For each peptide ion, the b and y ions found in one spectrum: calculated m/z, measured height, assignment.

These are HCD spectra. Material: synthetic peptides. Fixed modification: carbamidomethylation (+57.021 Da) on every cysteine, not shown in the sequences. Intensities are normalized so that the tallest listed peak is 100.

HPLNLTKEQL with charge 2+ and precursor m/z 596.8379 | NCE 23
1055.609 [37.99] y9
958.557 [62.99] y8
933.515 [15.00] b8
845.473 [16.00] y7
804.473 [10.00] b7
676.378 [8.00] b6
618.346 [6.00] y5
575.330 [6.00] b5
531.291 [54.98] b9++
528.308 [100.00] y9++
517.298 [9.00] y4
467.261 [8.00] b8++
389.203 [5.00] y3
260.160 [10.00] y2
235.119 [91.02] b2

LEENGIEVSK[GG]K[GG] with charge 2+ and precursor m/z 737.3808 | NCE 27
1360.670 [4.00] y10
1231.628 [30.00] y9
1213.606 [17.00] b10
1102.585 [37.01] y8
988.542 [43.99] y7
971.468 [8.00] b9
931.521 [24.00] y6
884.436 [9.00] b8
818.437 [83.01] y5
785.368 [8.00] b7
689.394 [43.99] y4
680.839 [10.00] y10++
656.325 [11.00] b6
616.318 [15.00] y9++
607.307 [11.00] b10++
590.326 [100.00] y3
543.241 [18.01] b5
503.294 [30.00] y2
486.219 [6.00] b4
372.177 [16.00] b3
261.156 [52.98] y1
243.134 [60.99] b2

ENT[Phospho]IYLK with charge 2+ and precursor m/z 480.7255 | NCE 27
831.401 [4.00] y6
717.358 [4.00] y5
538.191 [2.00] b4
536.344 [18.01] y4
425.107 [3.00] b3
423.260 [100.00] y3
416.204 [2.00] y6++
260.197 [37.99] y2
244.093 [4.00] b2
147.113 [50.98] y1

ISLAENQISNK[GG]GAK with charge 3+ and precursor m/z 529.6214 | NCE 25
1273.650 [3.00] y11
1202.612 [3.00] y10
1073.570 [11.00] y9
959.527 [8.00] y8
831.468 [33.01] y7
756.389 [14.00] b7
737.386 [100.00] y13++
718.384 [75.98] y6
693.870 [87.99] y12++
685.357 [15.00] b12++
637.328 [60.99] y11++
631.352 [9.00] y5
628.330 [4.00] b6
601.810 [17.00] y10++
537.289 [14.00] y9++
517.309 [3.00] y4
514.287 [4.00] b5
416.238 [3.00] y7++
359.696 [3.00] y6++
314.207 [2.00] b3
275.171 [10.00] y3
201.123 [35.01] b2
147.113 [5.00] y1

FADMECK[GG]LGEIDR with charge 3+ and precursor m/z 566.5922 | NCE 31
1233.589 [4.00] y9
1104.547 [11.00] y8
996.391 [5.00] b7
944.516 [12.00] y7
775.851 [15.00] y12++
754.253 [2.00] b6
740.332 [18.99] y11++
702.378 [48.00] y6
682.818 [11.00] y10++
617.298 [7.00] y9++
594.223 [5.00] b5
589.294 [100.00] y5
552.777 [13.00] y8++
532.273 [14.00] y4
472.762 [4.00] y7++
465.180 [2.00] b4
403.230 [17.00] y3
334.140 [18.01] b3
290.146 [8.00] y2
219.113 [22.00] b2
175.119 [13.00] y1

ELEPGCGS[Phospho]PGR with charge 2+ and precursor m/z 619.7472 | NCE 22
996.360 [6.00] y9
867.318 [81.98] y8
770.265 [3.00] y7
713.244 [3.00] y6
553.213 [9.00] y5
526.251 [5.00] b5
498.684 [18.01] y9++
434.163 [100.00] y8++
372.177 [26.00] b3
329.193 [8.00] y3
243.134 [17.00] b2
175.119 [2.00] y1

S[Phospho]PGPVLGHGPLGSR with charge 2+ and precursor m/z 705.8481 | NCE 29
1146.638 [2.00] y12
1089.616 [22.00] y11
893.495 [24.00] y9
825.365 [3.00] b8
780.411 [41.99] y8
723.390 [16.00] y7
622.349 [79.00] y13++
586.331 [26.00] y6
573.823 [60.01] y12++
545.312 [100.00] y11++
529.309 [7.00] y5
496.785 [3.00] y10++
447.251 [7.00] y9++
390.709 [3.00] y8++
322.080 [3.00] b3
319.172 [5.00] y3
265.058 [3.00] b2
262.151 [2.00] y2
175.119 [4.00] y1

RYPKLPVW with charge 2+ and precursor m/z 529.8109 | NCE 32
854.525 [17.00] b7
755.456 [2.00] b6
739.450 [2.00] y6
658.404 [100.00] b5
545.319 [29.00] b4
514.302 [4.00] y4
427.766 [68.02] b7++
417.224 [2.00] b3
401.218 [30.00] y3
378.232 [39.99] b6++
329.705 [8.00] b5++
320.172 [7.00] b2
304.166 [10.00] y2
205.097 [22.00] y1

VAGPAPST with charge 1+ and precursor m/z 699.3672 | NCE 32
600.299 [4.00] y7
580.309 [2.00] b7
529.262 [21.00] y6
493.277 [2.00] b6
472.240 [10.00] y5
396.224 [22.00] b5
375.187 [4.00] y4
325.187 [7.00] b4
304.150 [100.00] y3
228.134 [4.00] b3
207.098 [3.00] y2

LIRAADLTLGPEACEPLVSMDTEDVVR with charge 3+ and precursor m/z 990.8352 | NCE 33
1649.751 [8.00] y14
1610.821 [16.00] b15
1489.720 [10.00] y13
1360.678 [89.99] y12
1321.747 [12.00] b13
1263.625 [12.00] y11
1250.710 [20.00] b12
1150.541 [52.98] y10
1051.472 [100.00] y9
1024.615 [56.01] b10
967.594 [41.99] b9
964.440 [24.00] y8
854.509 [24.00] b8
833.400 [26.00] y7
753.462 [15.00] b7
718.373 [45.00] y6
680.842 [7.00] y12++
661.377 [2.00] b13++
640.378 [47.00] b6
625.859 [3.00] b12++
617.325 [4.00] y5
525.351 [6.00] b5
488.283 [12.00] y4
383.277 [5.00] b3
373.256 [29.00] y3
274.187 [7.00] y2
227.175 [3.00] b2
175.119 [29.00] y1